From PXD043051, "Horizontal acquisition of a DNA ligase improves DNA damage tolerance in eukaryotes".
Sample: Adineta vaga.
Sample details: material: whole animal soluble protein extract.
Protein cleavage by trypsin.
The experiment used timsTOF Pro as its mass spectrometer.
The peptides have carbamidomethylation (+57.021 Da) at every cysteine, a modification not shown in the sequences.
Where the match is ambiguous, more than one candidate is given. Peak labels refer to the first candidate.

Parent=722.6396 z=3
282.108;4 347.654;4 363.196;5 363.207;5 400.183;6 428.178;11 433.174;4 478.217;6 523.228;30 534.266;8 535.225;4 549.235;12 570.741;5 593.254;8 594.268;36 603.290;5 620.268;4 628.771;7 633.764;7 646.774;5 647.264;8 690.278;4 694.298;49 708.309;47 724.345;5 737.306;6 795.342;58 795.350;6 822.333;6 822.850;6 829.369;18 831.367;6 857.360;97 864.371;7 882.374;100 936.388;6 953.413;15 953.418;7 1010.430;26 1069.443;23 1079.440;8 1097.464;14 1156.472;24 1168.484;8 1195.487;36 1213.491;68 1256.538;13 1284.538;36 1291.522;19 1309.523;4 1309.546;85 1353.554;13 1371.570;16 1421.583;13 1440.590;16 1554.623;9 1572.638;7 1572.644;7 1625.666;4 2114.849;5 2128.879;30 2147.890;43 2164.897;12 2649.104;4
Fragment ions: 363.196 [y3+], 523.228 [y4+], 594.268 [y5+], 708.309 [y6+], 795.342 [y7+], 882.374 [y8+], 953.413 [y9+], 1010.430 [y10+], 1097.464 [y11+], 549.235 [y11++], 1309.546 [y13+], 534.266 [b4+], 694.298 [b5+], 347.654 [b5++], 857.360 [b6+], 1069.443 [b8+], 535.225 [b8++], 1156.472 [b9+], 1213.491 [b10+], 1284.538 [b11+], 1371.570 [b12+], 1572.638 [b14+], 822.333 [b15++], 864.371 [y8-H2O+], 433.174 [y8-NH3++], 1079.440 [y11-H2O+], 1291.522 [y13-H2O+], 1195.487 [b10-H2O+], 633.764 [b11-H2O++], 1353.554 [b12-H2O+], 1440.590 [b13-H2O+], 1554.623 [b14-H2O+], 1625.666 [b15-H2O+], 829.369 [a6+], 1256.538 [a11+], 428.178 [internal PDSGA]
Call: YRVDCYPDSGASSNACTSR (99%)
Mods: only the fixed ones
Molecular formula: C86H132N28O34S2
Calculated mass: 2164.8902 Da
Precursor mass error: +3.1 ppm
Explained intensity: 80%
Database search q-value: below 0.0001
Neutral mass: 2164.897 Da
Order taken from the database: Y1-D4, P7-D8, T17-R19